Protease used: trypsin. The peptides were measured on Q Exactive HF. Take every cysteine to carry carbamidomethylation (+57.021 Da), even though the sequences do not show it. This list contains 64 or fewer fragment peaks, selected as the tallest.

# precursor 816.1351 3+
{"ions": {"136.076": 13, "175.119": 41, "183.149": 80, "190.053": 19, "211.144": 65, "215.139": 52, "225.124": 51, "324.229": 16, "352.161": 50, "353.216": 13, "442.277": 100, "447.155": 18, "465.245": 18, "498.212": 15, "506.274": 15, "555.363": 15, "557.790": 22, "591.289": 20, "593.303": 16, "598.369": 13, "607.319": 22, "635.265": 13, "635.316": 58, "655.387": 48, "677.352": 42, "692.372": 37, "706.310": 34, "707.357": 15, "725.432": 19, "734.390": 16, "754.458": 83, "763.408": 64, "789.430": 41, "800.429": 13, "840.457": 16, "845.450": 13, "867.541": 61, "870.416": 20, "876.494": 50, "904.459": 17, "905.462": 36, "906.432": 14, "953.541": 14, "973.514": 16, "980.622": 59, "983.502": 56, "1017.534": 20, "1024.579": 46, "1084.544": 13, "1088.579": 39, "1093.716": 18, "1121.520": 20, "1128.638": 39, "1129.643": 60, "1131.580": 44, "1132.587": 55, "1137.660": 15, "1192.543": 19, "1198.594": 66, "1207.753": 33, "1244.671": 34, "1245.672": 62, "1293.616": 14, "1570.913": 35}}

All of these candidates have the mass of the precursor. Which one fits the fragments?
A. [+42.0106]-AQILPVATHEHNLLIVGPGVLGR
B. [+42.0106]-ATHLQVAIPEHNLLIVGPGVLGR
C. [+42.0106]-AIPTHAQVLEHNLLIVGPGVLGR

Option B. Matched b and y ions: 9 for A, 16 for B and 9 for C.

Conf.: very high, 99%
Fragment matches: 175.119 -> y1+ | 598.369 -> y6+ | 655.387 -> y7+ | 754.458 -> y8+ | 867.541 -> y9+ | 980.622 -> y10+ | 1093.716 -> y11+ | 1207.753 -> y12+ | 1570.913 -> y15+ | 352.161 -> b3+ | 465.245 -> b4+ | 593.303 -> b5+ | 692.372 -> b6+ | 763.408 -> b7+ | 876.494 -> b8+ | 677.352 -> b12++ | 591.289 -> internal PEHNL
Probable second peptide in the scan: RSVYEPLQTGLIAIDSM[+15.9949]IPIGR, charge 3, m/z 815.78; its peaks: 442.277 -> y4+ | 506.274 -> b4+ | 555.363 -> y5+ | 635.316 -> b5+ | 789.430 -> y7+ | 845.450 -> b7+ | 904.459 -> y8+ | 973.514 -> b8+ | 1017.534 -> y9+ | 1088.579 -> y10+ | 1131.580 -> b10+ | 1244.671 -> b11+